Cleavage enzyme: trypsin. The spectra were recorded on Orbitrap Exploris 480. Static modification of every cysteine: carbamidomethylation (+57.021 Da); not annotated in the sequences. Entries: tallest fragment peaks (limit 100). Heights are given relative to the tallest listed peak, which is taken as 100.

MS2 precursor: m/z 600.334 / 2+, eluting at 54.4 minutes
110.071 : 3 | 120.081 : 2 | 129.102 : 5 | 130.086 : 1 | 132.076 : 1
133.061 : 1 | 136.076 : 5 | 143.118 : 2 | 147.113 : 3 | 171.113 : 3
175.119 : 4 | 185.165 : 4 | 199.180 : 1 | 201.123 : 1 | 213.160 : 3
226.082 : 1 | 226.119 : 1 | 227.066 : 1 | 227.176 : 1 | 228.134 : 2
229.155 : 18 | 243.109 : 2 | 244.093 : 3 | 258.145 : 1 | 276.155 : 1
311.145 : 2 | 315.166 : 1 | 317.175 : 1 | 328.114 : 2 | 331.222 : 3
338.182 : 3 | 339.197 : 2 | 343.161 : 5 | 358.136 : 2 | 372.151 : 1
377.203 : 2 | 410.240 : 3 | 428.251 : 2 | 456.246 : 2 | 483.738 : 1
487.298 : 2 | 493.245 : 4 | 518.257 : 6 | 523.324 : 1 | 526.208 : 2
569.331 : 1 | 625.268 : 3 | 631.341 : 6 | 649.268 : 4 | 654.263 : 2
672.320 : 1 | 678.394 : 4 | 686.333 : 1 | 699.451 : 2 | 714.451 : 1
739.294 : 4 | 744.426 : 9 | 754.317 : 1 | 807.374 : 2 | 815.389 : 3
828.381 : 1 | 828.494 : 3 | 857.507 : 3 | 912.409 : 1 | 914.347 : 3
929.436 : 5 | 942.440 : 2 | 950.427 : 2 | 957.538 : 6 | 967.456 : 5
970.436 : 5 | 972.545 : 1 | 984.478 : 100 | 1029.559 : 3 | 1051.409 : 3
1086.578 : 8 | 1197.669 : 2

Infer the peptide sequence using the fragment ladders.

The precursor ion at m/z 600.334 carries charge 2+, so its neutral mass is 1198.653 Da.

y ladder as read from the C-terminus, with water plus a proton (19.018) as the base:
y1 147.113: +128.095 = K
y2 276.155: +129.042 = E
y4 518.257: +242.102 = maybe N + Q; order not shown
y5 631.341: +113.084 = L/I
y6 744.426: +113.085 = L/I
y7 857.507: +113.081 = L/I
y9 1029.559: +172.052 = maybe D + G; order not shown
y10 1086.578: +57.019 = G
Last y -> MH+ (whole peptide): 113.08 = L/I

b series, N-terminal end first, starting from the mass of a proton (1.007):
b2 171.113: +170.106 = maybe A + V, or G + L/I; order not shown
b3 228.134: +57.021 = G
b4 343.161: +115.027 = D
b5 456.246: +113.085 = L/I
b6 569.331: +113.085 = L/I

These steps get as far as LGGDLLL[gap 242.102]EK, leaving the gaps open. Leu and Ile weigh the same, so both are written L.

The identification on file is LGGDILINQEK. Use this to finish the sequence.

242.102 = NQ (calculated 242.102)
The whole peptide comes to 1198.656 Da, against 1198.653 measured.

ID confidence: near certain
Peak annotations: 129.102 = y1-H2O; 130.086 = y1-NH3; 143.118 = a2; 147.113 = y1; 171.113 = b2; 228.134 = b3; 258.145 = y2-H2O; 276.155 = y2; 315.166 = a4; 343.161 = b4; 428.251 = a5; 456.246 = b5; 518.257 = y4; 569.331 = b6; 631.341 = y5; 744.426 = y6; 857.507 = y7; 1029.559 = y9; 1086.578 = y10